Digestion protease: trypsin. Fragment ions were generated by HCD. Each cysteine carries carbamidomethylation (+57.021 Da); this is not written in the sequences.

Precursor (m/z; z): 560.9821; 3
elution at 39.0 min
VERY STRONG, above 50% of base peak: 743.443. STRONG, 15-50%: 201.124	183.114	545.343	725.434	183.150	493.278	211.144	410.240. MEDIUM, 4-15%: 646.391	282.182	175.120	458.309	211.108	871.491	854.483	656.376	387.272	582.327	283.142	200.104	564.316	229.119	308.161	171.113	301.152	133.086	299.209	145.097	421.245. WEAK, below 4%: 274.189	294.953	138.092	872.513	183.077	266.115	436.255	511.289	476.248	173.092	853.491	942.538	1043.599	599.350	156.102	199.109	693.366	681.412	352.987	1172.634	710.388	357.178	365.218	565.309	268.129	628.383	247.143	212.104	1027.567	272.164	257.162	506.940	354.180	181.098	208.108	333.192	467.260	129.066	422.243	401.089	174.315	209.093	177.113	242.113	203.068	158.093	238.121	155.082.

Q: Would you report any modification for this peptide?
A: None.

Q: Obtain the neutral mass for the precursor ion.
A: Neutral mass: 1679.924 Da; formula: (m/z − 1.00728) × 3.

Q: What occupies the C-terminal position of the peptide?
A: Arginine, symbol R.

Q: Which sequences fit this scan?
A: EVPLAQTAQPTSAIVR (near certain, 99%)

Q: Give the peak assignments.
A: 145.097 internal TA-CO, 155.082 internal TA-H2O, 158.093 y1-NH3, 171.113 internal PT-CO, 173.092 internal TA, 175.120 y1, 181.098 internal PT-H2O, 183.150 internal PL-CO, 199.109 internal PT, 200.104 internal AQ, 201.124 a2, 211.108 b2-H2O, 211.144 internal PL, 229.119 b2, 257.162 y2-NH3, 272.164 internal SAI, 274.189 y2, 282.182 internal PLA, 283.142 internal AQT-H2O, 301.152 internal AQT, 308.161 b3-H2O, 357.178 internal PTSA, 387.272 y3, 410.240 internal PLAQ, 421.245 b4-H2O, 436.255 y8(2+), 458.309 y4, 511.289 internal PLAQT, 545.343 y5, 582.327 internal PLAQTA, 628.383 y6-H2O, 646.391 y6, 725.434 y7-H2O, 743.443 y7, 853.491 y8-H2O, 854.483 y8-NH3, 942.538 y9

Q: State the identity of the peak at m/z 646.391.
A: You are looking at y6 at m/z 646.391, which corresponds to the last 6 residues (TSAIVR), charge 1+.